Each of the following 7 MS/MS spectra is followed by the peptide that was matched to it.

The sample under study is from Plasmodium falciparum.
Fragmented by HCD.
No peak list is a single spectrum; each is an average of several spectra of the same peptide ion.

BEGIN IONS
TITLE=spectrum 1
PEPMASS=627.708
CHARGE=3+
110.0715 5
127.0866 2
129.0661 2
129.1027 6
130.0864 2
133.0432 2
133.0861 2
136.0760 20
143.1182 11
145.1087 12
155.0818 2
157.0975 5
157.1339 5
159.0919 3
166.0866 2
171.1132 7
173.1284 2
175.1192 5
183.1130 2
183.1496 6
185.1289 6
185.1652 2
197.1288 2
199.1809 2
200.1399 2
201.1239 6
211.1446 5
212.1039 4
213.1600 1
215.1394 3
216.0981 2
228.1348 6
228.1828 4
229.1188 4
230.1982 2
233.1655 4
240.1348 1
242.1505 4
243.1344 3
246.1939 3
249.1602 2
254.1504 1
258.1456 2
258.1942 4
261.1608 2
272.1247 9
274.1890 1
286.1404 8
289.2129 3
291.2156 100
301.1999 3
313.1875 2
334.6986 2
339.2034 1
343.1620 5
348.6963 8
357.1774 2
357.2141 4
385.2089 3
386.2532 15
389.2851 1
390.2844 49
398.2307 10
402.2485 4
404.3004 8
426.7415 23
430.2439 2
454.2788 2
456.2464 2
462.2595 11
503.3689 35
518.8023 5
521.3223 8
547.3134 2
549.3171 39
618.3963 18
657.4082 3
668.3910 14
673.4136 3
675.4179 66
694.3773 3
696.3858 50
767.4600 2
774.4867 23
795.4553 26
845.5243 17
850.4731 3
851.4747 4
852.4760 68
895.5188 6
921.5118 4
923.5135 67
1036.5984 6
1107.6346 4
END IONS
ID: [iTRAQ4plex]-LQYFVGAIAVGDLVK[iTRAQ4plex], 99%
PTMs: an iTRAQ 4-plex tag on the N-terminus and an iTRAQ 4-plex tag on K15
Assigned peaks: 129.0661 GA internal, 129.1027 VG-28 internal, 136.0760 immonium Y, 143.1182 AV-28 internal, 145.1087 whole tag, 157.0975 VG internal, 157.1339 AI-28 internal, 171.1132 AV internal, 185.1289 AI internal, 185.1652 LV-28 internal, 201.1239 DL-28 internal, 213.1600 LV internal, 228.1348 VGA internal, 229.1188 DL internal, 230.1982 a1, 242.1505 GAI internal, 258.1942 b1, 272.1247 VGD internal, 274.1890 y1-17, 286.1404 GDL internal, 291.2156 y1, 313.1875 GAIA internal, 343.1620 AVGD internal, 385.2089 VGDL internal, 386.2532 b2, 390.2844 y2, 503.3689 y3, 521.3223 a3, 549.3171 b3, 618.3963 y4, 657.4082 y5-18, 668.3910 a4, 675.4179 y5, 696.3858 b4, 767.4600 a5, 774.4867 y6, 795.4553 b5, 845.5243 y7, 852.4760 b6, 895.5188 a7, 923.5135 b7, 1036.5984 b8, 1107.6346 b9

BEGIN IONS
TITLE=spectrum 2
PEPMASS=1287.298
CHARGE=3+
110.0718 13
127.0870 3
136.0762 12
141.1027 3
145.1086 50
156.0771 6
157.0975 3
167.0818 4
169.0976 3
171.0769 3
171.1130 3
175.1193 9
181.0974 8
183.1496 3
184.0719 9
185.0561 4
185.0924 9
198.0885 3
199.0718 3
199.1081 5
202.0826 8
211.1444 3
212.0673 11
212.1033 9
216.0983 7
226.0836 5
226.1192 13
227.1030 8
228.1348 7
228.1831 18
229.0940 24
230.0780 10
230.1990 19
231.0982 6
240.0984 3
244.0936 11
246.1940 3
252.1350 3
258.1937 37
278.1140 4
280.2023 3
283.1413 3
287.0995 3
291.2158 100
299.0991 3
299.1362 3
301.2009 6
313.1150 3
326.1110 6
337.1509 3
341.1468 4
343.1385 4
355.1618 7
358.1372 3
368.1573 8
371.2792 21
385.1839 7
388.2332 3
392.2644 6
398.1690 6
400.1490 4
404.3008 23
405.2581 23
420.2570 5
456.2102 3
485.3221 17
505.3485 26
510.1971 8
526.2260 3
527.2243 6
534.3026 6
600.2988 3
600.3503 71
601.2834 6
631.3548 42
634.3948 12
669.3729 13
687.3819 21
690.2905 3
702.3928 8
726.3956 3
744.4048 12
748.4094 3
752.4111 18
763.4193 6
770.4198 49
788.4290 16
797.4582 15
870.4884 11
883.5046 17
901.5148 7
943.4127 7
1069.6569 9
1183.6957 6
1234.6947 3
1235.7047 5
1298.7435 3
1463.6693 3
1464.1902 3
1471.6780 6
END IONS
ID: [iTRAQ4plex]-IINDSTLPSNNNYNNSSNNNNNNNK[iTRAQ4plex]YETLK[iTRAQ4plex], 99%
PTMs: an iTRAQ 4-plex tag on the N-terminus, an iTRAQ 4-plex tag on K25 and an iTRAQ 4-plex tag on K30
Assigned peaks: 136.0762 immonium Y, 145.1086 whole tag, 157.0975 PS-28 internal, 167.0818 PS-18 internal, 183.1496 LP-28 internal, 184.0719 SN-18 internal, 185.0924 PS internal, 202.0826 SN internal, 211.1444 LP internal, 228.1348 IN internal, 229.0940 NN internal, 230.0780 ND internal, 230.1990 a1, 231.0982 ET internal, 258.1937 b1, 278.1140 NY internal, 291.2158 y1, 299.1362 PSN internal, 343.1385 NNN internal, 371.2792 b2, 404.3008 y2, 485.3221 b3, 505.3485 y3, 527.2243 PSNNN internal, 600.3503 b4, 634.3948 y4, 669.3729 b5-18, 687.3819 b5, 690.2905 PSNNNY internal, 763.4193 y10^2+, 770.4198 b6-18, 788.4290 b6, 797.4582 y5, 883.5046 b7-18, 901.5148 b7, 1069.6569 y6, 1183.6957 y7, 1471.6780 y23-17^2+

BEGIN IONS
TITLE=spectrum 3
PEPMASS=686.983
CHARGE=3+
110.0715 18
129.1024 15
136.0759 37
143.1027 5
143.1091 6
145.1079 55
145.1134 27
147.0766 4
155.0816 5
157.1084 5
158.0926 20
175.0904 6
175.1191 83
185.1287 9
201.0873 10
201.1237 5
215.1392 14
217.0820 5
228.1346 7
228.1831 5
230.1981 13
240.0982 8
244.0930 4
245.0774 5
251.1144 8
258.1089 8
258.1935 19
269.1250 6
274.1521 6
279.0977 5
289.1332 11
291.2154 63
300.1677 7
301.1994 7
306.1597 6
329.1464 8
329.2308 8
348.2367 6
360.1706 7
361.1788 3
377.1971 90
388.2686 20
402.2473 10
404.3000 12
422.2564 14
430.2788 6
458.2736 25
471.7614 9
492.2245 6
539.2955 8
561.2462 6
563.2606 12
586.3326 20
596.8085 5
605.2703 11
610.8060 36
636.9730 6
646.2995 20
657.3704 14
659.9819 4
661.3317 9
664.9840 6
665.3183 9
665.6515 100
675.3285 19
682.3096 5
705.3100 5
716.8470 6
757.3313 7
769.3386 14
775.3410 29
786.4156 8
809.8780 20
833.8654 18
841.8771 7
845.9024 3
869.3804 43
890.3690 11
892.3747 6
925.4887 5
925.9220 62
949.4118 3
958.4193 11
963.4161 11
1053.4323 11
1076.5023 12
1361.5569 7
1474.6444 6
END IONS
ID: [iTRAQ4plex]-LAEQAERYDEM[Oxidation]ADAMR, 99%
PTMs: an iTRAQ 4-plex tag on the N-terminus and oxidation on M11; Species: Plasmodium falciparum
Assigned peaks: 136.0759 immonium Y, 145.1079 whole tag, 157.1084 y1-18, 158.0926 y1-17, 175.1191 y1, 230.1981 a1, 258.1089 ADA internal, 258.1935 b1, 289.1332 y2-17, 306.1597 y2, 329.1464 AEQ internal, 329.2308 b2, 360.1706 y3-17, 361.1788 y3-17 13C, 377.1971 y3, 430.2788 a3, 458.2736 b3, 471.7614 b7^2+, 492.2245 y4, 563.2606 y5, 586.3326 b4, 610.8060 b9^2+, 646.2995 y6-64, 657.3704 b5, 665.6515 parent-64^3+, 675.3285 b10^2+, 775.3410 y7-64, 786.4156 b6, 841.8771 b13^2+, 890.3690 y8-64, 892.3747 y15-18^2+, 925.4887 b7-17, 1053.4323 y9-64

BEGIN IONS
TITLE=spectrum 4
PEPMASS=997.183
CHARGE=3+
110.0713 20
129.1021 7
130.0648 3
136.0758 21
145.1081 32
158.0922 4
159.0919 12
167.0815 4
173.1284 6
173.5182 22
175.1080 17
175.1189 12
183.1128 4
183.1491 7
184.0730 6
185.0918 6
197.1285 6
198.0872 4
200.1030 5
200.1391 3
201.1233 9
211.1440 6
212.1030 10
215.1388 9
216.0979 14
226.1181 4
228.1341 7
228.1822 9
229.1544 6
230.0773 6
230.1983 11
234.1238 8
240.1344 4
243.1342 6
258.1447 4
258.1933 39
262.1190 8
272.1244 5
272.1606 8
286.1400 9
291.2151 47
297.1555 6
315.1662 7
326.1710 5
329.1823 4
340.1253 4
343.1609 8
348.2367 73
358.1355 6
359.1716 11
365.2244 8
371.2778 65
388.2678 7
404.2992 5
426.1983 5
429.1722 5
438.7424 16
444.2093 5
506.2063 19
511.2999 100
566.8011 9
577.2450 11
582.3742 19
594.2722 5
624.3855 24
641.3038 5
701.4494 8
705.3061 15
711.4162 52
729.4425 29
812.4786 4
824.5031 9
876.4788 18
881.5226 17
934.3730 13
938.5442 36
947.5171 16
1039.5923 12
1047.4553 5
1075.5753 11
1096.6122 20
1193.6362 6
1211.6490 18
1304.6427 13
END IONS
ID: [iTRAQ4plex]-IIPNFM[Oxidation]AQGGDITNFNGTGGLSIYGK[iTRAQ4plex], 99%
PTMs: an iTRAQ 4-plex tag on the N-terminus, oxidation on M6 and an iTRAQ 4-plex tag on K26
Assigned peaks: 136.0758 immonium Y, 145.1081 whole tag, 173.1284 LS-28 internal, 183.1128 LS-18 internal, 183.1491 IP-28 internal, 197.1285 IT-18 internal, 198.0872 TN-18 internal, 200.1030 AQ internal, 201.1233 LS internal, 211.1440 IP internal, 212.1030 PN internal, 215.1388 IT internal, 216.0979 TN internal, 228.1341 GGL internal, 230.0773 GGD internal, 230.1983 a1, 234.1238 NF-28 internal, 240.1344 GLS-18 internal, 258.1447 GLS internal, 258.1933 b1, 262.1190 NF internal, 286.1400 GDI internal, 291.2151 y1, 315.1662 GGLS internal, 329.1823 ITN internal, 343.1609 GGDI internal, 348.2367 y2, 358.1355 QGGD internal, 359.1716 PNF internal, 371.2778 b2, 444.2093 DITN internal, 506.2063 PNFM[Oxidation] internal, 511.2999 y3, 577.2450 PNFM[Oxidation]A internal, 582.3742 b4, 624.3855 y4, 701.4494 a5, 705.3061 PNFM[Oxidation]AQ internal, 711.4162 y5, 729.4425 b5, 812.4786 b6-64, 824.5031 y6, 876.4788 b6, 881.5226 y7, 938.5442 y8, 947.5171 b7, 1039.5923 y9, 1075.5753 b8, 1096.6122 y10, 1193.6362 y11-17, 1304.6427 b11

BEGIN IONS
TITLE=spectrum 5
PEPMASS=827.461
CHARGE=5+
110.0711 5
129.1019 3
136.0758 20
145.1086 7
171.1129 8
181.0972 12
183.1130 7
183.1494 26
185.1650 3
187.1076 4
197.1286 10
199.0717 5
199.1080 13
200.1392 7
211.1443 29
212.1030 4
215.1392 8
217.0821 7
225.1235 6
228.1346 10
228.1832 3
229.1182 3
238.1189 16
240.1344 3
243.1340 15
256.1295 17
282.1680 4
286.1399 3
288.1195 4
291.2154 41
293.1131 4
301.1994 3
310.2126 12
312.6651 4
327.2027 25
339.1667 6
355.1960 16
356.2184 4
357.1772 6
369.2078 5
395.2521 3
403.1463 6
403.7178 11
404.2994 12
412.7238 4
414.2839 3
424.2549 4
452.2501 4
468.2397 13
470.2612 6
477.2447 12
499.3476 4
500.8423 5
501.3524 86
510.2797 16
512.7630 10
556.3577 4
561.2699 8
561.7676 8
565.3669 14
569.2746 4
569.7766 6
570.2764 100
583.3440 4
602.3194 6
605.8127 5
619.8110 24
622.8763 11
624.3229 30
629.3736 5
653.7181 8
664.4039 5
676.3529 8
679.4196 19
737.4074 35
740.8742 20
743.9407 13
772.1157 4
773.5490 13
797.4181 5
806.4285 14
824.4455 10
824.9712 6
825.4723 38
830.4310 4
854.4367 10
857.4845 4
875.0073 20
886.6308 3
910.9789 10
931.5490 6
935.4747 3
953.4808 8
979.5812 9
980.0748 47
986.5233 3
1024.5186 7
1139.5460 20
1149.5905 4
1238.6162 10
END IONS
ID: [iTRAQ4plex]-HLDNLSEADVLELNIPTGVPLVYELDENLK[iTRAQ4plex]PIK[iTRAQ4plex], 99%
PTMs: an iTRAQ 4-plex tag on the N-terminus, an iTRAQ 4-plex tag on K30 and an iTRAQ 4-plex tag on K33
Assigned peaks: 110.0711 immonium H, 136.0758 immonium Y, 145.1086 whole tag, 171.1129 PT-28 internal, 181.0972 PT-18 internal, 183.1494 IP-28 internal, 197.1286 VP internal, 199.0717 SE-18 internal, 199.1080 PT internal, 200.1392 NL-28 internal, 211.1443 IP internal, 215.1392 LE-28 internal, 217.0821 SE internal, 225.1235 LE-18 internal, 228.1346 NL internal, 229.1182 LD internal, 238.1189 PTG-18 internal, 243.1340 LE internal, 256.1295 PTG internal, 282.1680 b1, 286.1399 ADV internal, 288.1195 SEA internal, 291.2154 y1, 293.1131 YE internal, 310.2126 VPL internal, 312.6651 b4^2+, 339.1667 ELN-18 internal, 355.1960 PTGV internal, 356.2184 LEL internal, 357.1772 ELN internal, 369.2078 b5^2+, 395.2521 b2, 403.1463 SEAD internal, 403.7178 b6-18^2+, 404.2994 y2, 412.7238 b6^2+, 452.2501 PTGVP internal, 468.2397 b7-18^2+, 470.2612 LELN internal, 477.2447 b7^2+, 500.8423 y6^2+, 501.3524 y3, 510.2797 b3, 512.7630 b8^2+, 556.3577 y7-18^2+, 561.2699 b9-18^2+, 561.7676 b9-17^2+, 565.3669 y7^2+, 570.2764 b9^2+, 602.3194 PLVYE internal, 619.8110 b10^2+, 622.8763 y8^2+, 624.3229 b4, 629.3736 ENLK[iTRAQ4plex] internal, 653.7181 y14^3+, 676.3529 b11^2+, 679.4196 y9^2+, 737.4074 b5, 740.8742 b12^2+, 743.9407 y10^2+, 773.5490 y4, 797.4181 b13^2+, 806.4285 b6-18, 824.4455 b6, 825.4723 y11^2+, 854.4367 b14^2+, 875.0073 y12^2+, 886.6308 y5, 910.9789 b15^2+, 931.5490 y13^2+, 935.4747 b7-18, 953.4808 b7, 980.0748 y14^2+, 1024.5186 b8, 1139.5460 b9, 1238.6162 b10

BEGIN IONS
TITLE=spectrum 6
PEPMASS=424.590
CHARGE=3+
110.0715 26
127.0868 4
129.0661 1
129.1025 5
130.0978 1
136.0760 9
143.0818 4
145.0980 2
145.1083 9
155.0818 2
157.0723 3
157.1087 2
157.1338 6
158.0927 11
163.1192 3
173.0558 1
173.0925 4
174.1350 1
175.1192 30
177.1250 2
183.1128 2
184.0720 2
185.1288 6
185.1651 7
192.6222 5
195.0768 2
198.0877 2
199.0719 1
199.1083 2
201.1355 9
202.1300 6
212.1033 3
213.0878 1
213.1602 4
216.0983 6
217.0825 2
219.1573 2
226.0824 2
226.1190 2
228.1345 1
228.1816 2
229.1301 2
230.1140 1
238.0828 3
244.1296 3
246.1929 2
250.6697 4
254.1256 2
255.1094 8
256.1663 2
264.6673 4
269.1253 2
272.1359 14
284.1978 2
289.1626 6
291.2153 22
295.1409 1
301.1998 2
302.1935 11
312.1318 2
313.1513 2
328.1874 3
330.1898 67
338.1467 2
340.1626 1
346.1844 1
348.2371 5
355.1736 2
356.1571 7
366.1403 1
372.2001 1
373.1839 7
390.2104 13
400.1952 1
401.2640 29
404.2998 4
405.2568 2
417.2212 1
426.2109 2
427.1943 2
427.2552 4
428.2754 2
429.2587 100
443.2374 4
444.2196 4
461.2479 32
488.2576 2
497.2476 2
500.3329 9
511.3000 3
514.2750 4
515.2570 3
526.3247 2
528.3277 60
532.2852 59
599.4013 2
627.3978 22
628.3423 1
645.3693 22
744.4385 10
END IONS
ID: [iTRAQ4plex]-GQVVVIAATNR, 99%
PTMs: an iTRAQ 4-plex tag on the N-terminus
Assigned peaks: 143.0818 AA internal, 145.0980 AT-28 internal, 145.1083 whole tag, 155.0818 AT-18 internal, 157.1087 y1-18, 157.1338 IA-28 internal, 158.0927 y1-17, 173.0925 AT internal, 174.1350 a1, 175.1192 y1, 185.1288 IA internal, 185.1651 VI-28 internal, 198.0877 TN-18 internal, 202.1300 b1, 213.1602 VI internal, 216.0983 TN internal, 226.1190 AAT-18 internal, 228.1345 QV internal, 244.1296 AAT internal, 256.1663 IAA internal, 272.1359 y2-17, 284.1978 VIA internal, 289.1626 y2, 302.1935 a2, 330.1898 b2, 372.2001 y3-18, 373.1839 y3-17, 390.2104 y3, 401.2640 a3, 429.2587 b3, 443.2374 y4-18, 444.2196 y4-17, 461.2479 y4, 500.3329 a4, 511.3000 b4-17, 514.2750 y5-18, 515.2570 y5-17, 528.3277 b4, 532.2852 y5, 599.4013 a5, 627.3978 b5, 628.3423 y6-17, 645.3693 y6, 744.4385 y7

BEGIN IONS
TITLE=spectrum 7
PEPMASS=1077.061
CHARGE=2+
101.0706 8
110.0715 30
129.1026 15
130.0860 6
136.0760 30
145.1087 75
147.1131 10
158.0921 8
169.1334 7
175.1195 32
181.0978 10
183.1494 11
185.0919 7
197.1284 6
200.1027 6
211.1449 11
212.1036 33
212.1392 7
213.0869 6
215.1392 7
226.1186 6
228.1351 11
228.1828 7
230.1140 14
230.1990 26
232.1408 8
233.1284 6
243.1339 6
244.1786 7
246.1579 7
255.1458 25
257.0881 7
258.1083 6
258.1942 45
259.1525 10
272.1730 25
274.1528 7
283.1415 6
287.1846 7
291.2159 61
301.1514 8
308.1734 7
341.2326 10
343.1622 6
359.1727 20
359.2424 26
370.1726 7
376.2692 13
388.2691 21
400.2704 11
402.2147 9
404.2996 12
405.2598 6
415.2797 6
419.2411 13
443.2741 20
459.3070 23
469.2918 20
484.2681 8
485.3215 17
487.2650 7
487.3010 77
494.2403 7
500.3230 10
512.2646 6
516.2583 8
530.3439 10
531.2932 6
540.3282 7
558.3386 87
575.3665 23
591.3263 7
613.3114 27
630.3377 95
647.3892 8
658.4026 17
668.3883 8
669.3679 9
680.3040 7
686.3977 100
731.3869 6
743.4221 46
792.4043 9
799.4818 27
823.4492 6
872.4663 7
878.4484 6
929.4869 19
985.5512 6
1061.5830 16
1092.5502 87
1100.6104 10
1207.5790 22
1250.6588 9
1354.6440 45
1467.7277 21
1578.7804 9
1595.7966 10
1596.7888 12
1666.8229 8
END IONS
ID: [iTRAQ4plex]-LTQAQIFDYGEIPNFPR, 99%
PTMs: an iTRAQ 4-plex tag on the N-terminus
Assigned peaks: 101.0706 immonium Q, 136.0760 immonium Y, 145.1087 whole tag, 158.0921 y1-17, 175.1195 y1, 183.1494 IP-28 internal, 200.1027 QA internal, 211.1449 IP internal, 212.1036 PN internal, 215.1392 EI-28 internal, 230.1140 TQ internal, 230.1990 a1, 243.1339 EI internal, 255.1458 y2-17, 258.1942 b1, 272.1730 y2, 283.1415 TQA-18 internal, 301.1514 TQA internal, 341.2326 b2-18, 359.1727 PNF internal, 359.2424 b2, 402.2147 y3-17, 419.2411 y3, 459.3070 a3, 469.2918 b3-18, 487.3010 b3, 516.2583 y4-17, 530.3439 a4, 540.3282 b4-18, 558.3386 b4, 613.3114 y5-17, 630.3377 y5, 658.4026 a5, 668.3883 b5-18, 669.3679 b5-17, 686.3977 b5, 743.4221 y6, 799.4818 b6, 872.4663 y7, 929.4869 y8, 1061.5830 b8, 1092.5502 y9, 1207.5790 y10, 1354.6440 y11, 1467.7277 y12, 1595.7966 y13, 1596.7888 y13 13C, 1666.8229 y14